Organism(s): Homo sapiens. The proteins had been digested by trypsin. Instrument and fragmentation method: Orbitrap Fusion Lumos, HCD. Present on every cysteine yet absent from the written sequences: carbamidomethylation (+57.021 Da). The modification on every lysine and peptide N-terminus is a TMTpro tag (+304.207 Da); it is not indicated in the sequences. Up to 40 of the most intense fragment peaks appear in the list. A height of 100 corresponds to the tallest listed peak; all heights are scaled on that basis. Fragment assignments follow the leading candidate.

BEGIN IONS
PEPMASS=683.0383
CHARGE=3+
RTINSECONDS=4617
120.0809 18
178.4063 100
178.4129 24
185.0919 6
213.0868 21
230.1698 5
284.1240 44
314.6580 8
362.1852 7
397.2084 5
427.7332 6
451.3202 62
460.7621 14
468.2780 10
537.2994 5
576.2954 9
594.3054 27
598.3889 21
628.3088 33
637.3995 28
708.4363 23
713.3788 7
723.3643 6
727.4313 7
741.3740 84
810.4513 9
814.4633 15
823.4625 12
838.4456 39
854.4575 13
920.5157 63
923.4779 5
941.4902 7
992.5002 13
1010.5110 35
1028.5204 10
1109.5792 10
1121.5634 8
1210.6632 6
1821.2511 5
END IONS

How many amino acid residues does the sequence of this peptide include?
Residue count: 13.

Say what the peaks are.
y1 +K at 451.3202 | y2 +W at 637.3995 | y3 +A at 708.4363 | y4 +D at 823.4625 | y5 +P at 920.5157 | y5++ at 460.7621 | b3 +DSS at 594.3054 | b4 +F at 741.3740 | b5 +L at 854.4575 | b6 +S at 941.4902 | b7 +S at 1028.5204 | b3-H2O at 576.2954 | b4-H2O at 723.3643 | b6-H2O at 923.4779 | b7-H2O at 1010.5110 | b8-H2O at 1109.5792 | a4 at 713.3788 | internal PD-CO at 185.0919 | internal PD at 213.0868 | internal PDA at 284.1240 | immonium F at 120.0809

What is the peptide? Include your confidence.
DSSFLSSVPDAWK - 0.99

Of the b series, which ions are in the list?
b3, b4, b5, b6 and b7.

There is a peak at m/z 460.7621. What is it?
Ion: y5++. m/z: 460.7621. Corresponds to the last 5 residues (PDAWK), charge 2+.

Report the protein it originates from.
Telomerase protein component 1 (TEP1, Q99973), residues 1031 to 1043.

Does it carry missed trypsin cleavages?
None.